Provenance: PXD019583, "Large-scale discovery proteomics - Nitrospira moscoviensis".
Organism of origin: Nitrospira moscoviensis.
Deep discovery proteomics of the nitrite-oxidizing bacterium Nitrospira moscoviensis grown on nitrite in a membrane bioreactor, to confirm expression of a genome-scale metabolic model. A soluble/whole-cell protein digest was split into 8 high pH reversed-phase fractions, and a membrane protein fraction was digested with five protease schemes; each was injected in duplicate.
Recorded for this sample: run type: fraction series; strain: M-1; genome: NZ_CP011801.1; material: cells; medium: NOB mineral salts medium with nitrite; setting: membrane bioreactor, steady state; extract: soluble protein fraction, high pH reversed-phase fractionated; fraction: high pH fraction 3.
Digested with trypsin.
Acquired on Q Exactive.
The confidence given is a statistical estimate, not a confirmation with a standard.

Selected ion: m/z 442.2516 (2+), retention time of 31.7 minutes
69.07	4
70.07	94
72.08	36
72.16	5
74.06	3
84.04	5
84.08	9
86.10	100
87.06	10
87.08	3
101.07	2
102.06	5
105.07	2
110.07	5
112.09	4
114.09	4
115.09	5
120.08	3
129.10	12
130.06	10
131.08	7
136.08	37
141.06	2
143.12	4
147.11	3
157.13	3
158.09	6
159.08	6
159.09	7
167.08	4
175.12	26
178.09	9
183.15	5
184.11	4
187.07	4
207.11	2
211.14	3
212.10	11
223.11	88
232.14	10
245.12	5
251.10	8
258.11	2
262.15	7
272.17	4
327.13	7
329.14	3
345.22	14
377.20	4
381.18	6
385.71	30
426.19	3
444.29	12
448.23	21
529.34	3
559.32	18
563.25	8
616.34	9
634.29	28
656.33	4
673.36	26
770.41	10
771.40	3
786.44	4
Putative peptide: IPNDVLGR
How sure: very strong, 99%
Modifications: none
Elemental formula: C38H66N12O12
Explained intensity: 55%
Cleavages seen: 7 of 7
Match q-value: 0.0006
Source protein: GMP synthase [glutamine-hydrolyzing] (guaA, A0A0K2GB03)
Species: Nitrospira moscoviensis
Observed mass: 882.489 Da
Order not shown by the fragments: none
Peak assignments: y1 = 175.12; y2 = 232.14; y3 = 345.22; y4 = 444.29; y5 = 559.32; y6 = 673.36; y7 = 770.41; y7++ = 385.71; b2 = 211.14; y1-NH3 = 158.09; y6-NH3 = 656.33; y7-NH3++ = 377.20; a2 = 183.15; PN-CO internal = 184.11; PN internal = 212.10; PND internal = 327.13; NDV internal = 329.14; PNDV internal = 426.19; immonium P = 70.07; immonium V = 72.08; immonium L/I = 86.10; immonium N = 87.06; immonium R-NH3 = 112.09